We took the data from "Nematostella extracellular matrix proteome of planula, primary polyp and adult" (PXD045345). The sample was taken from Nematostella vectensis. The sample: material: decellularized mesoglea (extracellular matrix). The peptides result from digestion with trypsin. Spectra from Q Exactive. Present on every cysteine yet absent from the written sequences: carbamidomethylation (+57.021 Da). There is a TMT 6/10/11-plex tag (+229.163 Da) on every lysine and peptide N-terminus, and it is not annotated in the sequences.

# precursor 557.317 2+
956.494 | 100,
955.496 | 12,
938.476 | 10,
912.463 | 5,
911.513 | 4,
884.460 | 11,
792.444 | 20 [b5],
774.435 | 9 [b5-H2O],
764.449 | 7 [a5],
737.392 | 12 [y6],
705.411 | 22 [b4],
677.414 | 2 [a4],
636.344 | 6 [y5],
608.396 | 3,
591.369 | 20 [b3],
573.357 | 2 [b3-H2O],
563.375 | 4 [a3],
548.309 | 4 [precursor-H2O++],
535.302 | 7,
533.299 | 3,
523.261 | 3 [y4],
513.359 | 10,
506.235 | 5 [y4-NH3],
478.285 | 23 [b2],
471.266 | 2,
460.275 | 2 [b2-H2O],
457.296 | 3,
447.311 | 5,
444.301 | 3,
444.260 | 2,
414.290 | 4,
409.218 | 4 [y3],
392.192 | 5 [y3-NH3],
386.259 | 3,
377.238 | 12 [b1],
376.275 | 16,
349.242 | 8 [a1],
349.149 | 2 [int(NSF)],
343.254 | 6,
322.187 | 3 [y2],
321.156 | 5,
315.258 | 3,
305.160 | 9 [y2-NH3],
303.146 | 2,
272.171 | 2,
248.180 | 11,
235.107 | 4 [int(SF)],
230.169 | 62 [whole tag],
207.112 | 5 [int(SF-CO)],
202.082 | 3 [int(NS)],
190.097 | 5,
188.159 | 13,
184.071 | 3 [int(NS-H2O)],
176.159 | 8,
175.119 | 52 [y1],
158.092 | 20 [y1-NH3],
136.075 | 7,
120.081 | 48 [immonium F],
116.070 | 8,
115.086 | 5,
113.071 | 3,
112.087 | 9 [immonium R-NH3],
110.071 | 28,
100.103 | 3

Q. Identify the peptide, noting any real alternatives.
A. FTINSFR
Estimated probability: 0.99